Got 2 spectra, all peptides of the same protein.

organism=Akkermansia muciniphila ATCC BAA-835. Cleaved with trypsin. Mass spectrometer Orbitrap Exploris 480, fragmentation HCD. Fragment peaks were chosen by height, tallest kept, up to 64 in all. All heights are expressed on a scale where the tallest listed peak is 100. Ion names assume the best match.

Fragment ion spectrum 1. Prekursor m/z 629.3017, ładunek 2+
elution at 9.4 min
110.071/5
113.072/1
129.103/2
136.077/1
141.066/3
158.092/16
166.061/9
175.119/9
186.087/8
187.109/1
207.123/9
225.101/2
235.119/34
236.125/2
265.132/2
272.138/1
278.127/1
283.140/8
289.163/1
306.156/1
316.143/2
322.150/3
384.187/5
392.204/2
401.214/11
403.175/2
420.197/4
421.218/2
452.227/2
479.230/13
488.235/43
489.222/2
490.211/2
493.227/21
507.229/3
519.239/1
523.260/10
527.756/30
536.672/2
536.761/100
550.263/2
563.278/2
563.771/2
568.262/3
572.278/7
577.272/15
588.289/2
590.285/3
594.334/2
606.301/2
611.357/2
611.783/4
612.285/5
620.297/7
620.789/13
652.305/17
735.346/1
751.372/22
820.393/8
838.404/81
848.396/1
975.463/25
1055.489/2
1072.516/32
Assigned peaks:
m/z 175.119: y1 +R
m/z 289.163: y2 +N
m/z 452.227: y3 +Y
m/z 523.260: y4 +A
m/z 652.305: y5 +E
m/z 751.372: y6 +V
m/z 838.404: y7 +S
m/z 975.463: y8 +H
m/z 488.235: y8²⁺
m/z 1072.516: y9 +P
m/z 536.761: y9²⁺
m/z 572.278: y10²⁺ +A
m/z 186.087: b2 +NA
m/z 283.140: b3 +P
m/z 420.197: b4 +H
m/z 507.229: b5 +S
m/z 606.301: b6 +V
m/z 735.346: b7 +E
m/z 272.138: y2-NH3
m/z 820.393: y7-H2O
m/z 479.230: y8-H2O²⁺
m/z 1055.489: y9-NH3
m/z 527.756: y9-H2O²⁺
m/z 563.278: y10-H2O²⁺
m/z 563.771: y10-NH3²⁺
m/z 265.132: b3-H2O
m/z 403.175: b4-NH3
m/z 489.222: b5-H2O
m/z 588.289: b6-H2O
m/z 158.092: a2
m/z 392.204: a4
m/z 620.297: prec-H2O²⁺
m/z 620.789: prec-NH3²⁺
m/z 187.109: internal SV
m/z 207.123: internal PH-CO
m/z 235.119: internal PH
m/z 306.156: internal APH
m/z 322.150: internal PHS
m/z 421.218: internal PHSV
m/z 550.263: internal PHSVE
m/z 110.071: imm(H)
m/z 136.077: imm(Y)
Top candidate: NAPHSVEAYNR [0.99]

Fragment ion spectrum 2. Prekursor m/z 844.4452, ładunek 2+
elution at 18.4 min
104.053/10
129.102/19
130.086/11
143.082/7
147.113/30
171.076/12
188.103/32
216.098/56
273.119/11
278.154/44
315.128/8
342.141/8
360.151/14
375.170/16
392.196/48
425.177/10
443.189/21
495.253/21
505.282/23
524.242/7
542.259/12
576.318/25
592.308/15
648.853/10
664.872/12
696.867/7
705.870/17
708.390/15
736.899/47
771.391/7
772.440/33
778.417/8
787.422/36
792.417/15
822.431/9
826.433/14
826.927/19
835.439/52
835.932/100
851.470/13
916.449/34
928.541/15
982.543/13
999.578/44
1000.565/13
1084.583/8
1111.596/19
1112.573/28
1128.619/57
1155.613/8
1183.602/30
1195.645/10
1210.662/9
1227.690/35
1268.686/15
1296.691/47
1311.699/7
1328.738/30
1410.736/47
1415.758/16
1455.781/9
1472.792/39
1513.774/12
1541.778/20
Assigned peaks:
m/z 147.113: y1 +K
m/z 278.154: y2 +M
m/z 392.196: y3 +N
m/z 505.282: y4 +L
m/z 576.318: y5 +A
m/z 772.440: y7 +PV
m/z 928.541: y8 +R
m/z 999.578: y9 +A
m/z 1128.619: y10 +E
m/z 1227.690: y11 +V
m/z 1328.738: y12 +T
m/z 664.872: y12²⁺
m/z 1415.758: y13 +S
m/z 708.390: y13²⁺
m/z 1472.792: y14 +G
m/z 736.899: y14²⁺
m/z 787.422: y15²⁺ +T
m/z 216.098: b2 +NT
m/z 273.119: b3 +G
m/z 360.151: b4 +S
m/z 916.449: b9
m/z 1112.573: b11 +PV
m/z 1183.602: b12 +A
m/z 592.308: b12²⁺
m/z 1296.691: b13 +L
m/z 648.853: b13²⁺
m/z 1410.736: b14 +N
m/z 705.870: b14²⁺
m/z 1541.778: b15 +M
m/z 771.391: b15²⁺
m/z 129.102: y1-H2O
m/z 130.086: y1-NH3
m/z 375.170: y3-NH3
m/z 982.543: y9-NH3
m/z 1111.596: y10-NH3
m/z 1210.662: y11-NH3
m/z 1311.699: y12-NH3
m/z 778.417: y15-H2O²⁺
m/z 342.141: b4-H2O
m/z 443.189: b5-H2O
m/z 542.259: b6-H2O
m/z 696.867: b14-H2O²⁺
m/z 188.103: a2
m/z 1155.613: a12
m/z 1513.774: a15
m/z 835.439: prec-H2O²⁺
m/z 835.932: prec-NH3²⁺
m/z 104.053: imm(M)
Top candidate: NTGSTVEARPVALNMK [0.99]

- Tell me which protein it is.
  Redoxin domain protein (Amuc_0378, B2UNA5).

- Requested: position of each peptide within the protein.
  NTGSTVEARPVALNMK (27-42), NAPHSVEAYNR (134-144).

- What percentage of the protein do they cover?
  27 of 230 residues covered (12%).